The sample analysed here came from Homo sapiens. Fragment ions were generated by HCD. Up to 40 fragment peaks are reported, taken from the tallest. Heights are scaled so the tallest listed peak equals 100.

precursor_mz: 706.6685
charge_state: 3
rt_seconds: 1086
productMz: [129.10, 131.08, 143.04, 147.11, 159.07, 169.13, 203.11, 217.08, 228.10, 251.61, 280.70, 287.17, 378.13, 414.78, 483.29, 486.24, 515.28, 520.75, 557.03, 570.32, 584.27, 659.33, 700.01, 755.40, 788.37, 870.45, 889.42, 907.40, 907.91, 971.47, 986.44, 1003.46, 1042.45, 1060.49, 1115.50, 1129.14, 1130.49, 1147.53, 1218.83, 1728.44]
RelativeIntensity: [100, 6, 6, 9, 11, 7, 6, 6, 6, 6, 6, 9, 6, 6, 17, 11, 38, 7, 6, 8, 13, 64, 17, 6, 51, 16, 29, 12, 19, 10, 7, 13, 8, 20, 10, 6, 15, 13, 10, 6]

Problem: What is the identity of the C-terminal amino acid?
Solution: K (lysine).

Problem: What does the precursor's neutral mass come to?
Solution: The expression (m/z − 1.00728) × 3 evaluates to 2116.984 Da.

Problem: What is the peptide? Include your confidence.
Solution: SAKPVSGQDTSGNTEGSPAAEK
Confidence in the match: almost certain
Runners-up: none in contention

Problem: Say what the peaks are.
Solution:
mz,ion
129.10,y1-H2O
131.08,a2
147.11,y1
159.07,b2
287.17,b3
483.29,b5
486.24,b10²⁺
515.28,y5
520.75,b11-H2O²⁺
570.32,b6
584.27,int PVSGQD
659.33,y7
755.40,b8
788.37,y8
889.42,y9
907.40,y19-H2O²⁺
907.91,y19-NH3²⁺
971.47,b10
986.44,b21²⁺
1003.46,y10
1060.49,y11
1130.49,y12-NH3
1147.53,y12

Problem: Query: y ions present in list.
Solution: y1, y5, y7, y8, y9, y10, y11 and y12.

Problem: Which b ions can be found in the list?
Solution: b2, b3, b5, b6, b8, b10 and b21.